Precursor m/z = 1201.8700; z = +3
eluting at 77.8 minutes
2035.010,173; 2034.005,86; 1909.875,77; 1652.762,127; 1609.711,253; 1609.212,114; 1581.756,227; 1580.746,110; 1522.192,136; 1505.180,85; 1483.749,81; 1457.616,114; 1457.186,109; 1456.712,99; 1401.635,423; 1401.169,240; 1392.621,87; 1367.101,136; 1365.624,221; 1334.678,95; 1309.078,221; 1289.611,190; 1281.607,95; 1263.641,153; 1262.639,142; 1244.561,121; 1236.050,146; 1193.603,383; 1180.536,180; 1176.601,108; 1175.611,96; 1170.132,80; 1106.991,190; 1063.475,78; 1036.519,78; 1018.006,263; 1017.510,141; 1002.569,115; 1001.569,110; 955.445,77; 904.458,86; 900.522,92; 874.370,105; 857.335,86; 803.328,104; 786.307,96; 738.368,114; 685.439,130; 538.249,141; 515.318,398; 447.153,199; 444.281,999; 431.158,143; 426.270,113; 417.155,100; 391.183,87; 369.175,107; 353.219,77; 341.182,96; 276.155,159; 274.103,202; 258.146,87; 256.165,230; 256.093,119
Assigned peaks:
m/z 1193.60: y10
m/z 1609.71: y28²⁺+i
m/z 1365.62: y24²⁺
m/z 1309.08: y23²⁺
m/z 274.10: b3
m/z 1106.99: y20²⁺
m/z 1180.54: y21²⁺
m/z 276.16: y2
m/z 1236.05: y22-NH3²⁺
m/z 538.25: y4
m/z 1522.19: y27²⁺
m/z 1652.76: y14
m/z 1244.56: b11
m/z 256.09: b3-H2O
m/z 738.37: y6
m/z 1609.21: y28²⁺
m/z 369.18: b4-H2O
m/z 874.37: b8
m/z 803.33: b7
m/z 417.16: internal C(pam)NQ
m/z 1175.61: y10-H2O
m/z 786.31: b7-NH3
m/z 1392.62: y25-NH3²⁺
m/z 391.18: y3
m/z 258.15: y2-H2O
m/z 857.34: b8-NH3
m/z 1063.48: y19²⁺
m/z 1909.88: y17
m/z 955.45: y17²⁺
Likeliest peptide: ADSIC(pam)NQALEQFSTDAADTENDPTKESIFDEK
Match confidence: 0.90
Formula: C150H231N39O62S; Monoisotopic mass: 3602.5842 Da; Precursor error: +1.1 ppm; Taxon: Ectocarpus siliculosus

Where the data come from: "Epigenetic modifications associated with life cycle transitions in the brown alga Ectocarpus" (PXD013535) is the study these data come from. The sample analysed here came from Ectocarpus siliculosus. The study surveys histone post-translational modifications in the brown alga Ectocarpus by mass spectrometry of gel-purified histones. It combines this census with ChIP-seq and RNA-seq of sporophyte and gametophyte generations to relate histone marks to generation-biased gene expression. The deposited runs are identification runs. Conditions of this sample: strain: Ec32; material: histones from isolated nuclei; extract: acid-extracted histones, SDS-PAGE gel band, protease digest. Proteins were subjected to digestion with trypsin. The instrument in this experiment was Q Exactive HF-X; ions were fragmented by HCD.